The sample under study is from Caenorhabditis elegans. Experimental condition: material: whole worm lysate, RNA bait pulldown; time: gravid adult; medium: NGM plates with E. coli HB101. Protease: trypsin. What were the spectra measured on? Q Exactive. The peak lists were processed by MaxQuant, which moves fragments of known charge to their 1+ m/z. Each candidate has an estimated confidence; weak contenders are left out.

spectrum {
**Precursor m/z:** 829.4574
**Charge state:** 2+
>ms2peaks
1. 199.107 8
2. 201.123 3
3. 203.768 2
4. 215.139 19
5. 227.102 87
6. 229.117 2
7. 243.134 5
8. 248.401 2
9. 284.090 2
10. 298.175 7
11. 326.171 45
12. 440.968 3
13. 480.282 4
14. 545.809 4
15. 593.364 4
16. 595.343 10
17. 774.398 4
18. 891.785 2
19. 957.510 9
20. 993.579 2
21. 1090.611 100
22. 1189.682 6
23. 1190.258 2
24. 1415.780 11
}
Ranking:
#1 EIPEVPTEAVIYVAK (0.90)
Mods: none | Formula: C77H124N16O24 | Theoretical neutral mass: 1656.8974 Da | Error: +1.7 ppm | Explained intensity: 92% | Backbone bonds with an ion: 5 of 14 | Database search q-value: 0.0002 | Source protein: Leucine--tRNA ligase (lars-1, Q09996) | Location: 932-946 | Order taken from the database: E1-I2, P3-E4, P6-V10, Y12-K15
Fragment annotation:
1090.61 → y10
227.10 → internal-PE
326.17 → internal-PEV
215.14 → a2
1415.78 → y13
595.34 → y11^2
199.11 → internal-PT
298.18 → internal-VPT
1189.68 → y11
243.13 → b2
545.81 → y10^2
593.36 → y5
480.28 → y4
201.12 → y2-NH3
229.12 → internal-EV